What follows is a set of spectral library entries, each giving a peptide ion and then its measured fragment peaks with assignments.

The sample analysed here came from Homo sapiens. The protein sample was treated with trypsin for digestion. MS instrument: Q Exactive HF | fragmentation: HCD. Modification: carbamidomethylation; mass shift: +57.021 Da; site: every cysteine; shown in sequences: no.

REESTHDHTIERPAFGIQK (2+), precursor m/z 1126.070
175.120 3
256.801 1
272.173 2
286.153 2 b2
415.190 6 b3
740.338 3 b6
746.370 1
746.857 1
757.350 2
760.439 5 y7
837.346 1 b7-H2O
838.163 1
838.338 5 b7-NH3
855.359 76 b7
900.966 3
916.537 8 y8
965.977 1
980.497 2
988.985 2 b17++
989.487 4 b17++ M+1
992.420 2 b8
1007.436 3
1021.511 3
1030.031 2
1039.023 2 y18-H2O++
1044.511 3 b18-NH3++
1048.522 3
1053.016 8 b18++
1053.509 14 b18++ M+1
1060.514 7
1061.800 2
1062.022 56
1062.511 100
1064.487 2
1073.509 2
1076.968 3
1082.522 3
1090.530 3
1091.546 2
1095.047 3
1096.048 7
1097.070 3
1104.048 9
1108.062 3
1108.540 12
1109.524 6
1111.554 3
1115.767 2
1117.067 39 precursor-H2O++
1117.559 82 precursor-NH3++
1118.540 22
1268.670 6
1269.692 3
1335.590 7 b11
1336.610 3
1365.645 3
1378.766 2 y12-H2O
1379.761 3 y12-NH3
1396.773 59 y12
1491.723 2 b12
1492.716 3 b12 M+1
1511.824 2 y13
1512.812 3
1836.944 3 y16
Confidence: almost certain